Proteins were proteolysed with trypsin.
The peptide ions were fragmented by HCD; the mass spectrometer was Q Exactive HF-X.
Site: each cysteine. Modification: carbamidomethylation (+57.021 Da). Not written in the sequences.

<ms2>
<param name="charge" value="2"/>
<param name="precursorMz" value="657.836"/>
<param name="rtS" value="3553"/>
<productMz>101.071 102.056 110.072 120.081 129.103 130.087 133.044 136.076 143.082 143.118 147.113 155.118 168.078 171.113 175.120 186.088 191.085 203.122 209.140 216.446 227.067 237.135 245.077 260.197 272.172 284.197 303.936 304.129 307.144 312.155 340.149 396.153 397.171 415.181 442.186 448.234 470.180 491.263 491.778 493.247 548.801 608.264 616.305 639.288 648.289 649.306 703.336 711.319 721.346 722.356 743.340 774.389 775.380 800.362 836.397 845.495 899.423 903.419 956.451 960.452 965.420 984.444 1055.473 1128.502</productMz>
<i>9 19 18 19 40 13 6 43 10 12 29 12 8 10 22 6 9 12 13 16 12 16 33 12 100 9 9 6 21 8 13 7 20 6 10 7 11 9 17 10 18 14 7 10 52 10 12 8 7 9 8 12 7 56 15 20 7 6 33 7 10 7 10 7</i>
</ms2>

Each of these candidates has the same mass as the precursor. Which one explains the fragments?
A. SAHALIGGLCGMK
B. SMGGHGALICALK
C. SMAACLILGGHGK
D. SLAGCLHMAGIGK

Choose B, SMGGHGALICALK.

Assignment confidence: 0.99
Interpreted peaks:
  129.103 y1-H2O
  147.113 y1
  845.495 y8
  110.072 immonium H
  548.801 y11++
  491.778 y9++
  130.087 y1-NH3
  260.197 y2
  470.180 b5
  442.186 a5
  1055.473 b11
  491.263 y4
  191.085 a2
  711.319 b8
  984.444 b10
  133.044 immonium C(cam)